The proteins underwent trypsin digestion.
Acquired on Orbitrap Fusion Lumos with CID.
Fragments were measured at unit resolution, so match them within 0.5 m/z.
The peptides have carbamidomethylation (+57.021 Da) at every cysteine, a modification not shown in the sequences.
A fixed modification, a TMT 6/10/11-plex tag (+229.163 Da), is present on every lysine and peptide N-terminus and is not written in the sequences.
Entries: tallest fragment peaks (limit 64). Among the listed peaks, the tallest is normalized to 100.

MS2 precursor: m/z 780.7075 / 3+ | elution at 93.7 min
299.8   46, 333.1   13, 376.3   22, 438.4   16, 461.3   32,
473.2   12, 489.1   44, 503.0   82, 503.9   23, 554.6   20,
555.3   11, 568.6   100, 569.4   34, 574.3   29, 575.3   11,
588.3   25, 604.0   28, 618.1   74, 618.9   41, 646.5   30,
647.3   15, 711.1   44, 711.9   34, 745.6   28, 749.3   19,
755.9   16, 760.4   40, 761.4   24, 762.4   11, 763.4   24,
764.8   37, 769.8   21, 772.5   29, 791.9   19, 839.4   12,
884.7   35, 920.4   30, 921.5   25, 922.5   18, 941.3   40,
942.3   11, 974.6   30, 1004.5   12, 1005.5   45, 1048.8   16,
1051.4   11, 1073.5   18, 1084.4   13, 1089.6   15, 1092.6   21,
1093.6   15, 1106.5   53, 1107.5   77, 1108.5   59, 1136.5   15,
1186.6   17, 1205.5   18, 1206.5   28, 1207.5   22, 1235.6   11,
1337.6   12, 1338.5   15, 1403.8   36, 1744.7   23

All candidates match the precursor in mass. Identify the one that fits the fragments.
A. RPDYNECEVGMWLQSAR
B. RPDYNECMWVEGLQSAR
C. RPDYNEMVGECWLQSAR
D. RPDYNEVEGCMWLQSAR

C
The counts of b and y ions that match are 10 for A, 9 for B, 15 for C and 13 for D.

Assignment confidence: 0.99
What each peak is: 333.1 = y3, 461.3 = y4, 574.3 = y5, 760.4 = y6, 920.4 = y7, 1106.5 = y9, 1205.5 = y10, 299.8 = b3²⁺, 438.4 = b5²⁺, 1004.5 = b6, 503.0 = b6²⁺, 568.6 = b7²⁺, 618.1 = b8²⁺, 646.5 = b9²⁺, 711.1 = b10²⁺, 575.3 = y5 isotope